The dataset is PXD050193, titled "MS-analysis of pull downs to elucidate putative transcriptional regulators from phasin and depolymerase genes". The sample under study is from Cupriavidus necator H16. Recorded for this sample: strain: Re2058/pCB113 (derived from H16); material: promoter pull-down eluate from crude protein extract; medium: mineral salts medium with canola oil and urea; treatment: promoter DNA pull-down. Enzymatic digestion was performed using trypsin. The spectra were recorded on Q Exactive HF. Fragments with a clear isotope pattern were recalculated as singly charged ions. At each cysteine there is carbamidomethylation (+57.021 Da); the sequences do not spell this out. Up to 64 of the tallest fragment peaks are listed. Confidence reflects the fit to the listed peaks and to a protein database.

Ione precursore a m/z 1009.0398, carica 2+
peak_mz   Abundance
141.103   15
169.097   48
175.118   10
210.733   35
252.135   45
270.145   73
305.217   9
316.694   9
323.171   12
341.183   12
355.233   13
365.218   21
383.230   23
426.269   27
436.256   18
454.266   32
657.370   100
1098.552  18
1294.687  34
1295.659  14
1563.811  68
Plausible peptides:
1. PATLAPATPVPSAADPASQVR [high]
Mods: none | Chemical formula: C88H145N25O29 | Cleavages seen: 7 of 20 | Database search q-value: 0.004 | Precursor neutral mass: 2016.065 Da
Peak labels:
* 141.103 = a2
* 169.097 = b2
* 175.118 = y1
* 252.135 = b3-H2O
* 270.145 = b3
* 341.183 = int APAT
* 355.233 = a4
* 365.218 = b4-H2O
* 383.230 = b4
* 426.269 = a5
* 436.256 = b5-H2O
* 454.266 = b5
* 657.370 = y6
* 1098.552 = y11
* 1563.811 = y16